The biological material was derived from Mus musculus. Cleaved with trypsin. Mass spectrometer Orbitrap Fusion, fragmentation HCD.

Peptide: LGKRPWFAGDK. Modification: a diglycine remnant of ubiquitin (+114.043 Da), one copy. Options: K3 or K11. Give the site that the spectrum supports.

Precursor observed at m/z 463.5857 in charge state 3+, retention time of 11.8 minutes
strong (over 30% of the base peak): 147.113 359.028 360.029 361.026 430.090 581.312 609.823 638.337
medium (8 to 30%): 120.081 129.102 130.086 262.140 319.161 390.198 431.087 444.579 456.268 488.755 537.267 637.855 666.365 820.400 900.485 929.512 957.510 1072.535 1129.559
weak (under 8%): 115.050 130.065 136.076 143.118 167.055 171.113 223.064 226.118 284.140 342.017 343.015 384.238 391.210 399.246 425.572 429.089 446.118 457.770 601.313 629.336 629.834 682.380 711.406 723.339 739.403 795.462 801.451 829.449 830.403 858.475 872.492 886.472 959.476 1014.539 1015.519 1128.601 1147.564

A fit to y1 at 147.113, y3 at 319.161 and y4 at 390.198 is obtained with K3 and not with K11. The modification resides on K3; written in full, LGK[GG]RPWFAGDK.

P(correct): 0.99
Labelled peaks: y1 (147.113), y2 (262.140), y3 (319.161), y4 (390.198), y5 (537.267), y6 (723.339), y7 (820.400), y8^2 (488.755), y9^2 (609.823), y10^2 (638.337), b2 (171.113), y1-18 (129.102), y1-17 (130.086), y8-17 (959.476), y9-17^2 (601.313), a2 (143.118), PW internal (284.140), K[GG]R internal (399.246), GK[GG]R internal (456.268), K[GG]RPW internal (682.380), imm F (120.081)